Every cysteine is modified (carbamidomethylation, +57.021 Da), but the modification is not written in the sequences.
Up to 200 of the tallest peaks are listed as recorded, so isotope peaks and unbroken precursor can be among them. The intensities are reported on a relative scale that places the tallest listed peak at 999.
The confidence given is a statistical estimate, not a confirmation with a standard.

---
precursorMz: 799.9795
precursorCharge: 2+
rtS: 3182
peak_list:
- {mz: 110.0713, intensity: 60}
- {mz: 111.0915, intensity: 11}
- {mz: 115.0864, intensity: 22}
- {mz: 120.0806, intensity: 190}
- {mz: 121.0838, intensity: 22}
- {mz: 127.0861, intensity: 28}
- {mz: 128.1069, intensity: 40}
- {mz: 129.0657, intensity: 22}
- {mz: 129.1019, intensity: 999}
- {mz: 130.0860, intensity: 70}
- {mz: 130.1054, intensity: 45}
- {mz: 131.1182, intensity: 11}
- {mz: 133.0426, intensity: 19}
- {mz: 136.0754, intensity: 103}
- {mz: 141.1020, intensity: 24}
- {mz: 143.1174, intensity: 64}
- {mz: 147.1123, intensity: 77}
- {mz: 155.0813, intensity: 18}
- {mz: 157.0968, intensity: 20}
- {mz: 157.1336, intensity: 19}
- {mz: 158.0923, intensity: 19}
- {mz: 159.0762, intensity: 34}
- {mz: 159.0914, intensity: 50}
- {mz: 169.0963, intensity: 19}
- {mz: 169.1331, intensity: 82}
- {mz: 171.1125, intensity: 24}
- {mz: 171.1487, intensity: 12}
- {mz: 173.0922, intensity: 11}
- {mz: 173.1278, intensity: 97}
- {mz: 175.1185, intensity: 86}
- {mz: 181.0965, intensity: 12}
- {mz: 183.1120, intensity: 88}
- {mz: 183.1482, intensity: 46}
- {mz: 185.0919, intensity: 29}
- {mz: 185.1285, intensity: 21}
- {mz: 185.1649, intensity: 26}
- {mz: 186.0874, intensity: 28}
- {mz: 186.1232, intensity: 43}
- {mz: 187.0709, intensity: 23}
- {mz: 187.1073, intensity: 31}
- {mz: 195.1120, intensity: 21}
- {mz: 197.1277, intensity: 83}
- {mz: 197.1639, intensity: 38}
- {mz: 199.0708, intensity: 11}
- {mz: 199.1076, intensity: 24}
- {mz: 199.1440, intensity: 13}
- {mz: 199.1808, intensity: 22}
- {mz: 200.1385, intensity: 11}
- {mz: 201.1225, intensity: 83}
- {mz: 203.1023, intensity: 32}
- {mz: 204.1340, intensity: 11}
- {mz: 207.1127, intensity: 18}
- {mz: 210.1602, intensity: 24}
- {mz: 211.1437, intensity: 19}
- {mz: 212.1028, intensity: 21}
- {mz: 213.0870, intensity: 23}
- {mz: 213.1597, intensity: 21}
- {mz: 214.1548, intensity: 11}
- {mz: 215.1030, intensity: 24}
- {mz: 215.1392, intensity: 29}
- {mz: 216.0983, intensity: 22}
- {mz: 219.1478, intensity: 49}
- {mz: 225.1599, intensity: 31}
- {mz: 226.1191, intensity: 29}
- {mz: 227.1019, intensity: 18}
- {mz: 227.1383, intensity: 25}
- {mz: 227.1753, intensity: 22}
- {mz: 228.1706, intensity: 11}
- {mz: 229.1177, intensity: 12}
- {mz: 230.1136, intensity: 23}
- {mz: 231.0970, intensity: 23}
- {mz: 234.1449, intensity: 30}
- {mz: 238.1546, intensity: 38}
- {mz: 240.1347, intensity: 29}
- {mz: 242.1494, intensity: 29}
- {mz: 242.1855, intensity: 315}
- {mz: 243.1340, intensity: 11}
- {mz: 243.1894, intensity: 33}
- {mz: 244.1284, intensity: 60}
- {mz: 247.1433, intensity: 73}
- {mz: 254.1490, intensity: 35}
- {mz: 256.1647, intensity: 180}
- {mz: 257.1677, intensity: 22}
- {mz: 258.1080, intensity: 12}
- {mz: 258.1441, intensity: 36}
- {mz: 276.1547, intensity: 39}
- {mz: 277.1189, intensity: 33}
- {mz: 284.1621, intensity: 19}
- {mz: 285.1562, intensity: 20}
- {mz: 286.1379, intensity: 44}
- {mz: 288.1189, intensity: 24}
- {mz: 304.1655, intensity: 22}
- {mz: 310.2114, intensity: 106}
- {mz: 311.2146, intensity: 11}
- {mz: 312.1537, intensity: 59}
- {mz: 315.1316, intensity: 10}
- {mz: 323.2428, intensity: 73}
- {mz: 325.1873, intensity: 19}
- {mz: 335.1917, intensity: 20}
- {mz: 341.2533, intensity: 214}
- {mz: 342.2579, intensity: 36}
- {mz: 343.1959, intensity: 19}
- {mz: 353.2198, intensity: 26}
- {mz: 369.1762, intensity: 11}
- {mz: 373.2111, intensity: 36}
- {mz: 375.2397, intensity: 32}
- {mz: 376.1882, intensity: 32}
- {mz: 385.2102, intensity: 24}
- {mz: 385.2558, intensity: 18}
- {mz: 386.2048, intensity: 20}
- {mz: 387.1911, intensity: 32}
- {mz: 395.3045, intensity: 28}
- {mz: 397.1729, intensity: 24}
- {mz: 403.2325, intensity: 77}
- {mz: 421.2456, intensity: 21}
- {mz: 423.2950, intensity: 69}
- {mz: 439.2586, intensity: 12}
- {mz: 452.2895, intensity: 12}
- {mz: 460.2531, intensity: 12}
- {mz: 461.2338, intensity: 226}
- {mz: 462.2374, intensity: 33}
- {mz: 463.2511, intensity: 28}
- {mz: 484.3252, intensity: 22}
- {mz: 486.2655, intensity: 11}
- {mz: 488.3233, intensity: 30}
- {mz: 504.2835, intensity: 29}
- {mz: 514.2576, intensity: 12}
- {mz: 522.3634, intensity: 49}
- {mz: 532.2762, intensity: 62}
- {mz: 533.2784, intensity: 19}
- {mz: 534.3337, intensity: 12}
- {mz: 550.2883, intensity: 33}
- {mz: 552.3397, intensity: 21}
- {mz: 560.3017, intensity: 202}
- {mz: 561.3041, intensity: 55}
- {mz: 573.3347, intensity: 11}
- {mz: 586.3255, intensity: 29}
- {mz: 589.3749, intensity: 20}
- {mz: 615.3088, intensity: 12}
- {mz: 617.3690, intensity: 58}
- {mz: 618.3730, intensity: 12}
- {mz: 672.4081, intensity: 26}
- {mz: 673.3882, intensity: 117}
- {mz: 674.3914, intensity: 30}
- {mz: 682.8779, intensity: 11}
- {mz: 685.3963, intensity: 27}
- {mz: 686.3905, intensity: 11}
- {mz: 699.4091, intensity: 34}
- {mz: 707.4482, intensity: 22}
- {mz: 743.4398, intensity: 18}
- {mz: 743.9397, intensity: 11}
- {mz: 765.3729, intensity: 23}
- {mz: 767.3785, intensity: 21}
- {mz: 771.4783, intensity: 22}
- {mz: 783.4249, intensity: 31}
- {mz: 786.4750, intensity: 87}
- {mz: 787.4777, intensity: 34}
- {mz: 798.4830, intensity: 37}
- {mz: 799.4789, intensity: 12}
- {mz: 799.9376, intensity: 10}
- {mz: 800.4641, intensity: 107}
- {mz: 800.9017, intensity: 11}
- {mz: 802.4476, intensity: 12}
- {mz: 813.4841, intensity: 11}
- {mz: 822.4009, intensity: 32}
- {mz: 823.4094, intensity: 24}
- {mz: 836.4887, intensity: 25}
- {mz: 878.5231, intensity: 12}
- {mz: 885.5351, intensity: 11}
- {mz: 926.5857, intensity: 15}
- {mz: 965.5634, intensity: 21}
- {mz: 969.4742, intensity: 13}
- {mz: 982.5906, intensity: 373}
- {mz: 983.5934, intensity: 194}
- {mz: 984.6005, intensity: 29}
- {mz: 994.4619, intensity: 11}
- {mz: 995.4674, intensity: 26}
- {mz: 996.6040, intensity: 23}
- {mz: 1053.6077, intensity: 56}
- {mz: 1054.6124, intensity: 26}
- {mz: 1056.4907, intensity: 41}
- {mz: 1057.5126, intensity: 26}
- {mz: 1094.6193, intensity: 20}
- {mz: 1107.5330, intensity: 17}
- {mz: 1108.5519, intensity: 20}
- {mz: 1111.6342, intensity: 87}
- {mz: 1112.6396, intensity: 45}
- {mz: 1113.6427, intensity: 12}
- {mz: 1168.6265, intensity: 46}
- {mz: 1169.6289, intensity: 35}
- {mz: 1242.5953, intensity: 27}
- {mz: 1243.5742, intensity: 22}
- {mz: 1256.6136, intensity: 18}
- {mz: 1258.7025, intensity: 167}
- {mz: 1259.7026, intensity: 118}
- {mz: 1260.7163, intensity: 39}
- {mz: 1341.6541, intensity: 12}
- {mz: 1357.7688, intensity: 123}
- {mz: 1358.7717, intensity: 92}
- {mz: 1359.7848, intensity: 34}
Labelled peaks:
mz,ion
147.1123,y1 +K
276.1547,y2 +E
461.2338,y4 +GQ
560.3017,y5 +V
673.3882,y6 +I
786.4750,y7 +L
885.5351,y8 +V
982.5906,y9 +P
1111.6342,y10 +E
1258.7025,y11 +F
1357.7688,y12 +V
743.4398,y13²⁺ +K
242.1855,b2 +LK
341.2533,b3 +V
488.3233,b4 +F
617.3690,b5 +E
813.4841,b7 +PV
129.1019,y1-H2O
130.0860,y1-NH3
258.1441,y2-H2O
386.2048,y3-H2O
965.5634,y9-NH3
225.1599,b2-NH3
323.2428,b3-H2O
589.3749,b11-H2O²⁺
285.1562,internal VGQ
310.2114,internal PVL
315.1316,internal GQE
375.2397,internal KVF
376.1882,internal VFE
423.2950,internal PVLI
504.2835,internal KVFE
522.3634,internal PVLIV
120.0806,F immonium
121.0838,F immonium 13C
130.1054,y1-H2O 13C
243.1894,b2 13C
311.2146,internal PVL 13C
342.2579,b3 13C
462.2374,y4 13C
561.3041,y5 13C
618.3730,b5 13C
674.3914,y6 13C
743.9397,y13²⁺ 13C
787.4777,y7 13C
983.5934,y9 13C
984.6005,y9 13C2
1112.6396,y10 13C
1113.6427,y10 13C2
1259.7026,y11 13C
1260.7163,y11 13C2
1358.7717,y12 13C
1359.7848,y12 13C2
Putative peptide: LKVFEPVLIVGQEK (confidence 99%)
PTMs: none
Formula: C76H127N17O20
Intensity explained: 53%
Bond coverage: 12 of 13
Source protein: 40S ribosomal protein S16 (PHATRDRAFT_17519, B7FPK3)
Residues: 46-59
Precursor neutral mass: 1597.944 Da
Order not fixed by the main ion series: G11-Q12

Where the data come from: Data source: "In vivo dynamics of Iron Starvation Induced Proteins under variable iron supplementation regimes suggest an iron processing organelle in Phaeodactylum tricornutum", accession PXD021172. Sampled organism(s): Phaeodactylum tricornutum. Experimental condition: material: cells. Cleaved with trypsin. Instrument: Q Exactive Plus.